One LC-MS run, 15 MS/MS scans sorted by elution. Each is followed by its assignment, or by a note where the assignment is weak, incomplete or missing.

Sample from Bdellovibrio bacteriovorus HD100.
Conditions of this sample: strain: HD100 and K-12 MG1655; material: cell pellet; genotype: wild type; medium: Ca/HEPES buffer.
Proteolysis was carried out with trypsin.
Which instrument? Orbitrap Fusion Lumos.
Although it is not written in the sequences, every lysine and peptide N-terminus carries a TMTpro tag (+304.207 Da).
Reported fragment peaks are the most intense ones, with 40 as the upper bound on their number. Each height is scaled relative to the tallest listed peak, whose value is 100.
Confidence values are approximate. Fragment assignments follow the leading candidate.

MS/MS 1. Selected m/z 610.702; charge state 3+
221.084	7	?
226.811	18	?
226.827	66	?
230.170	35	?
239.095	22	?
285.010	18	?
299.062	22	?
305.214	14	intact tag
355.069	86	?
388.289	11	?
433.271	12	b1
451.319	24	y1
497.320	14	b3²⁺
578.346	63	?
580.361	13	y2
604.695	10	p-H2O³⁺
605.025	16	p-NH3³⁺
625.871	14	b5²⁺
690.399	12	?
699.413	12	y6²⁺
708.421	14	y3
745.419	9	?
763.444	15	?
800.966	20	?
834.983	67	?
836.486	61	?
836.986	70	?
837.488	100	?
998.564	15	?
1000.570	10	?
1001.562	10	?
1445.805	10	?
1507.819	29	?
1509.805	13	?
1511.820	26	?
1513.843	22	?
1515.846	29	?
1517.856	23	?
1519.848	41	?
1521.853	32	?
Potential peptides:
* QQKEQEK - strong
Explained intensity: 13% | Precursor neutral mass: 1829.084 Da

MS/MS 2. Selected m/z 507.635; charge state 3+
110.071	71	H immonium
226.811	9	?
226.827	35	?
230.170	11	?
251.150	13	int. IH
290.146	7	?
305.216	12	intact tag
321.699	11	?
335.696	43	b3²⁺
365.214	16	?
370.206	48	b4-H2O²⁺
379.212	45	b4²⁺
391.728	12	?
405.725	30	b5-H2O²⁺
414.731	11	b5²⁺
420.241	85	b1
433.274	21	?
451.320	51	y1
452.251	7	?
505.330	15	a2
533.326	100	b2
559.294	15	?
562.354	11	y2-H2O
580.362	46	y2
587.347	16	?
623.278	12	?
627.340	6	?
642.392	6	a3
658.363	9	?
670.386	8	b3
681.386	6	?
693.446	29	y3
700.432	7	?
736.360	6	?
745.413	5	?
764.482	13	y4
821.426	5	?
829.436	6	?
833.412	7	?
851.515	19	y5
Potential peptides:
* DIHSAIEK - very strong
Explained intensity: 74% | Precursor neutral mass: 1519.883 Da

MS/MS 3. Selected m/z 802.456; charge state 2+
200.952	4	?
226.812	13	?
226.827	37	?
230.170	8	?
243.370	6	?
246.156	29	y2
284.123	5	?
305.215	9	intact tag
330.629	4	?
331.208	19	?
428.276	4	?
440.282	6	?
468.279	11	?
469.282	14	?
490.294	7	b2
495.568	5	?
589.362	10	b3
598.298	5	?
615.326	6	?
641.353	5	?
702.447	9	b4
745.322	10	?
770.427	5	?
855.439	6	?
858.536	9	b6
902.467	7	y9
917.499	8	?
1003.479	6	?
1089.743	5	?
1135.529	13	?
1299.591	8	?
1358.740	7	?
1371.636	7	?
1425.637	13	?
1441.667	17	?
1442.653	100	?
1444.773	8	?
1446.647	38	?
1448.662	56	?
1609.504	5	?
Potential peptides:
* GQVIGVNSAIDAR - strong
Explained intensity: 15% | Precursor neutral mass: 1602.897 Da

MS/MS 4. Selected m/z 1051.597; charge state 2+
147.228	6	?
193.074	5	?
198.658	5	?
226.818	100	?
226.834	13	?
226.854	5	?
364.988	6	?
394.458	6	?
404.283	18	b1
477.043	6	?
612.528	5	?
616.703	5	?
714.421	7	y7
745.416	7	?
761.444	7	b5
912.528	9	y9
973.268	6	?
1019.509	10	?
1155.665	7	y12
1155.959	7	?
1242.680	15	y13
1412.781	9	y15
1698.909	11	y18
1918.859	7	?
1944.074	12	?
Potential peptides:
* VQGTAVSATAPTAAGQVLR - strong
Explained intensity: 29% | Precursor neutral mass: 2101.179 Da

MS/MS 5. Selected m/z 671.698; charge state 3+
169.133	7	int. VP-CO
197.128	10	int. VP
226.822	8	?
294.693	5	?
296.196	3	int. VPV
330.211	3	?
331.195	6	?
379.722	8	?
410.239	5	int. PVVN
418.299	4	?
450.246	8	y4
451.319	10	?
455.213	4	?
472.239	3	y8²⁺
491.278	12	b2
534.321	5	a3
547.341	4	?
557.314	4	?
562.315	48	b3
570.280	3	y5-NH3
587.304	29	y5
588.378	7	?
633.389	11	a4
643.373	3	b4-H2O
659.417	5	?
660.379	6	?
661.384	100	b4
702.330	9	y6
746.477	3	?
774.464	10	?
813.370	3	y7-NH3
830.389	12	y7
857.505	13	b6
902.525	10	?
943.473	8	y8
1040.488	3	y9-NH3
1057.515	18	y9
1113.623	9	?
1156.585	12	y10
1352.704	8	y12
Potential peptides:
* GEAVPVVNLQDHGFAR - very strong
Explained intensity: 76% | Precursor neutral mass: 2012.072 Da

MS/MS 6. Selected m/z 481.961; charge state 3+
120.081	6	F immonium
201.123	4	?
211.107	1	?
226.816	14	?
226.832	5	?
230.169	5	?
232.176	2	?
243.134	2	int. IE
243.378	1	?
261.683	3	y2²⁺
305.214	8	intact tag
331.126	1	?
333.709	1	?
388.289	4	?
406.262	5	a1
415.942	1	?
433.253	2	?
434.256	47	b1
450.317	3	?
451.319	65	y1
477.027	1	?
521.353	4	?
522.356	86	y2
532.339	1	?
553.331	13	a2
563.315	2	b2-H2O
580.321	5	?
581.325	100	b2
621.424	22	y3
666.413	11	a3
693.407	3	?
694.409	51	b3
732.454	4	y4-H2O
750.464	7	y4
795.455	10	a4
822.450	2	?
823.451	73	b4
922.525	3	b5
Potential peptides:
* EFIEVAK - very strong
Explained intensity: 90% | Precursor neutral mass: 1442.861 Da

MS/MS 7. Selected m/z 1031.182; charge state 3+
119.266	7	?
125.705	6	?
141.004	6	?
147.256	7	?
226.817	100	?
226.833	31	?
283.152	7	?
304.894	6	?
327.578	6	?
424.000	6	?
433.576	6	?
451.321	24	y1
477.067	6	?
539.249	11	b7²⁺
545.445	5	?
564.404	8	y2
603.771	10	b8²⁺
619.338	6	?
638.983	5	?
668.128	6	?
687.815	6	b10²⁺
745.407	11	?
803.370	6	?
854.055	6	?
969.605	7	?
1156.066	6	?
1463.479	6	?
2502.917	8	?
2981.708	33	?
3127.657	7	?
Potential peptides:
* YGHNEGDEPAFTQPQM(ox)YELIK - strong
Explained intensity: 16% | Precursor neutral mass: 3090.524 Da

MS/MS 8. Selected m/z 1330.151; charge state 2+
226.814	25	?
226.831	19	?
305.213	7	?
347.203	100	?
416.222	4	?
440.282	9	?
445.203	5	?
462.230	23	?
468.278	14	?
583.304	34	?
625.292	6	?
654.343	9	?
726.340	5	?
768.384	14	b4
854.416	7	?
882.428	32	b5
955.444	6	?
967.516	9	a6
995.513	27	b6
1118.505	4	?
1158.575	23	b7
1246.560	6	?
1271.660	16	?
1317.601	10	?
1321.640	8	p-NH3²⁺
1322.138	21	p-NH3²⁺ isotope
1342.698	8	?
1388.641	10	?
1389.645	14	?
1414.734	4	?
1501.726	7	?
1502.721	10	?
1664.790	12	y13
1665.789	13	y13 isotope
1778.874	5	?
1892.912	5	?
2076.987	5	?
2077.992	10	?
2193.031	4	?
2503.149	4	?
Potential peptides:
* ANM(ox)MNLYRAYFARNYNGNR - very weak
* ANMM(ox)NLYRAYFARNYNGNR - very weak
* YDANNIYLAAQYTQTYNATR as its M+1 isotope - very weak
Precursor neutral mass: 2658.287 Da

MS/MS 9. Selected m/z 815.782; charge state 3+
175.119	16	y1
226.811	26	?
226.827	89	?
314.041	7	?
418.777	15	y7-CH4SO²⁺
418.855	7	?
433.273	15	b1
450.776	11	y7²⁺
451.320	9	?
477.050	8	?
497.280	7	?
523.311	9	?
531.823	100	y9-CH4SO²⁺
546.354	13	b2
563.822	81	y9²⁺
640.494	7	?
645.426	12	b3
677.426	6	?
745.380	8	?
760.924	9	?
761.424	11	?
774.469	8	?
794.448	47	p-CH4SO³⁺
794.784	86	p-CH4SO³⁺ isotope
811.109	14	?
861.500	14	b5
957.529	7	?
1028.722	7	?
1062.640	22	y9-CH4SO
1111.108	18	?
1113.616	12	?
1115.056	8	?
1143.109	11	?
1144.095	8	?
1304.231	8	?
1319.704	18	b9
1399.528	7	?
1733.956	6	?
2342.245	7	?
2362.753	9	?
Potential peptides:
* QLVTDTLEDPEIRPM(ox)VLR - strong
Explained intensity: 57% | Precursor neutral mass: 2444.324 Da

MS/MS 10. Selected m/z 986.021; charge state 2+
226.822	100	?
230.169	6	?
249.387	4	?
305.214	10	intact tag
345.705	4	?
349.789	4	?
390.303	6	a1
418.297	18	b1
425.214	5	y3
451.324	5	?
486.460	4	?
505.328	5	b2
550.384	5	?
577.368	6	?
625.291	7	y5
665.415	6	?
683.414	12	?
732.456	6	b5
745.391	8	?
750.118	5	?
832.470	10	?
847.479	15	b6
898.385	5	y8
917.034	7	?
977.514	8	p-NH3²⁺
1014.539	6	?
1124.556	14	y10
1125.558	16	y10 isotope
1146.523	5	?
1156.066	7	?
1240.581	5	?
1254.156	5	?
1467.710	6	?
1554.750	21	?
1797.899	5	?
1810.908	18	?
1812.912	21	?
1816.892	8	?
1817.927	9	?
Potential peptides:
* LSAGVDLLSGEAEYSR - strong
Explained intensity: 28% | Precursor neutral mass: 1970.027 Da

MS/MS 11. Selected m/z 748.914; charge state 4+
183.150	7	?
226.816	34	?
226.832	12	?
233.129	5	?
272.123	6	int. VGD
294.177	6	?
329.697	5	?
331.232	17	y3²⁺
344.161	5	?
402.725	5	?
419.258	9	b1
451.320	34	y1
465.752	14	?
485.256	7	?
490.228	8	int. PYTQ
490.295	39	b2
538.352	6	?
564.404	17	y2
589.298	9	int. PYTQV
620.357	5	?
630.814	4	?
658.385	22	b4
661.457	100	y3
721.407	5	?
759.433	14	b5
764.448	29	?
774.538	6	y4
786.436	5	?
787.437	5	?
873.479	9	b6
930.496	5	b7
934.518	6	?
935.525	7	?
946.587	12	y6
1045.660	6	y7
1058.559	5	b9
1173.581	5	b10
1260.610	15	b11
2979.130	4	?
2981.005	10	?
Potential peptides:
* NAPATNGGADSPYTQVVVGDIPLK - very strong
Explained intensity: 64% | Precursor neutral mass: 2991.627 Da

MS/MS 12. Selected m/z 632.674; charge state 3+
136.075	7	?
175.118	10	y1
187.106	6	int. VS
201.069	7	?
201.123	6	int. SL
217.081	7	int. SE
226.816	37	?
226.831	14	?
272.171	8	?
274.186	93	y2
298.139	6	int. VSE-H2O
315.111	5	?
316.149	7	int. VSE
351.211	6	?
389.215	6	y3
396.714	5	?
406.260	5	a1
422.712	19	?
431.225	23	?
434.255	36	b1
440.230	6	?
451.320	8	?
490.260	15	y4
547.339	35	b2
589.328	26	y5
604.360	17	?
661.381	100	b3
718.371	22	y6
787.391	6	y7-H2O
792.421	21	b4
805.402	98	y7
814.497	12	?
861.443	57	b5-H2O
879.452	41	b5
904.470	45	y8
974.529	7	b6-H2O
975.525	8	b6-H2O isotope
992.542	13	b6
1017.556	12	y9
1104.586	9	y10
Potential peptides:
* ELNMSLVSEVTDVR - very strong
Explained intensity: 80% | Precursor neutral mass: 1895.000 Da

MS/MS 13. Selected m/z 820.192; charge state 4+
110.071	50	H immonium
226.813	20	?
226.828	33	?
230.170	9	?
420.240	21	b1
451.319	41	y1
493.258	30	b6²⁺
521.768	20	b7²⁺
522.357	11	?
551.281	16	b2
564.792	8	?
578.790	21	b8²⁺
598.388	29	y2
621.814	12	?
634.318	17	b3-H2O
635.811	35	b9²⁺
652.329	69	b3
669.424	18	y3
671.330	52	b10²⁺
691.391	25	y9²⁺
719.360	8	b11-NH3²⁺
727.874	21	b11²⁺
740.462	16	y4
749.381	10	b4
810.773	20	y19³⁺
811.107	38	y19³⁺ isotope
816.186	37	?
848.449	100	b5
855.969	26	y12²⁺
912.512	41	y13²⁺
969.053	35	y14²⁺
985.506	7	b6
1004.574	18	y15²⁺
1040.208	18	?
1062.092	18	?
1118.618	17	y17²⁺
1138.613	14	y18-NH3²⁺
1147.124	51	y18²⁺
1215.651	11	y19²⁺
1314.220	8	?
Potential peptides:
* DMTPVHGNNAILTIDRDIQEAAFK - very strong
Explained intensity: 83% | Precursor neutral mass: 3276.739 Da

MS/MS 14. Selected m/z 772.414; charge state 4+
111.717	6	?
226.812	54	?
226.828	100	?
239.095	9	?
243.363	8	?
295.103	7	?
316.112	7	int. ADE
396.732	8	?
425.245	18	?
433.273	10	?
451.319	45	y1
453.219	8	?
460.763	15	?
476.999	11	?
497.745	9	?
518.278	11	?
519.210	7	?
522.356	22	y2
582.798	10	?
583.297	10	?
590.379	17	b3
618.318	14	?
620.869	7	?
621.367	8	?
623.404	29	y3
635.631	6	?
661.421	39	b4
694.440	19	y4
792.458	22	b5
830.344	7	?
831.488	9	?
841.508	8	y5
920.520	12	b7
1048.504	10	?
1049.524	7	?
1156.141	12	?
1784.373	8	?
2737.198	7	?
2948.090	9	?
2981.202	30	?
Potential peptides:
* TALAMGADEAIVVNGEGLDNFATAK - strong
Explained intensity: 33% | Precursor neutral mass: 3085.627 Da

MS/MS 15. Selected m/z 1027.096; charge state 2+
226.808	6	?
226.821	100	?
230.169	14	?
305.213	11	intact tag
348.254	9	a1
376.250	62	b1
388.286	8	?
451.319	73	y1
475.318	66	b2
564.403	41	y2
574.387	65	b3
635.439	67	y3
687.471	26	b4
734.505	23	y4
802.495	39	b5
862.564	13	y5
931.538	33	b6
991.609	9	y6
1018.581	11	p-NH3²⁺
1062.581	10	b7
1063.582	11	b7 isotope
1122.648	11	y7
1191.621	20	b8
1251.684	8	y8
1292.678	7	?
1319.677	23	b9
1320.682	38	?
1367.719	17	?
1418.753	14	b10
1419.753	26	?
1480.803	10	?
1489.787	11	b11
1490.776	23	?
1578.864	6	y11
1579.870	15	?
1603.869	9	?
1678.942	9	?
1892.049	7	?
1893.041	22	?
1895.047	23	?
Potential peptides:
* AVVLDEMEQVALK - very strong
Explained intensity: 66% | Precursor neutral mass: 2052.177 Da